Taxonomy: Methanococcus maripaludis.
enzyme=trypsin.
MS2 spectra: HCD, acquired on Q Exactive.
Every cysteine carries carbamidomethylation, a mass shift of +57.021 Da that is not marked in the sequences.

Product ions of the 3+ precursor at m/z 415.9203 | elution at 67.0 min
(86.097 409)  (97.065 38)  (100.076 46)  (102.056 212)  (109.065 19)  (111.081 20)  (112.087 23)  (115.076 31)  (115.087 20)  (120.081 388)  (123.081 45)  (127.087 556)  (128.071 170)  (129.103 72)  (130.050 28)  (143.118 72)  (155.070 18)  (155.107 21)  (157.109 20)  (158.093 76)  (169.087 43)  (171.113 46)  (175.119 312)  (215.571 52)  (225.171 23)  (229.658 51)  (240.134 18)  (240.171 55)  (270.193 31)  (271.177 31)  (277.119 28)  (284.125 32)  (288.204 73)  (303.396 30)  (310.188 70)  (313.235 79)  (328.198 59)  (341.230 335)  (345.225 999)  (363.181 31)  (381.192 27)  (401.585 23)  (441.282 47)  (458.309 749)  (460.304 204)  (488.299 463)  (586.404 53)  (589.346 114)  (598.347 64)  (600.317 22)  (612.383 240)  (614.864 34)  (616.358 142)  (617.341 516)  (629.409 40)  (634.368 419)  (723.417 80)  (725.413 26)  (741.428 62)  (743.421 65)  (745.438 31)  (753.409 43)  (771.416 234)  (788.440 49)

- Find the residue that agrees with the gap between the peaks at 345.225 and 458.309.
  It works out to 113.084, which fits leucine or isoleucine (L/I) (residue mass 113.084).

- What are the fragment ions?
    175.119 y1+ +R
  288.204 y2+ +L
  345.225 y3+ +G
  458.309 y4+ +L
  229.658 y4++
  629.409 y5+ +K(carb)
  270.193 b2+ +RL
  341.230 b3+ +A
  488.299 b4+ +F
  617.341 b5+ +E
  788.440 b6+ +K(carb)
  157.109 y1-H2O+
  158.093 y1-NH3+
  271.177 y2-NH3+
  328.198 y3-NH3+
  441.282 y4-NH3+
  612.383 y5-NH3+
  741.428 y6-NH3+
  127.087 b2-NH3++
  600.317 b5-NH3+
  771.416 b6-NH3+
  313.235 a3+
  460.304 a4+
  589.346 a5+
  143.118 int. LG-CO
  171.113 int. LG
  277.119 int. FE
  86.097 imm. L/I
  102.056 imm. E
  112.087 imm. R-NH3
  120.081 imm. F

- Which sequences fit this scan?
  RLAFEK(carb)LGLR [fairly high, 90%]

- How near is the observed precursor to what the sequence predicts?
  The error is +3.0 ppm, given a calculated m/z of 415.9191.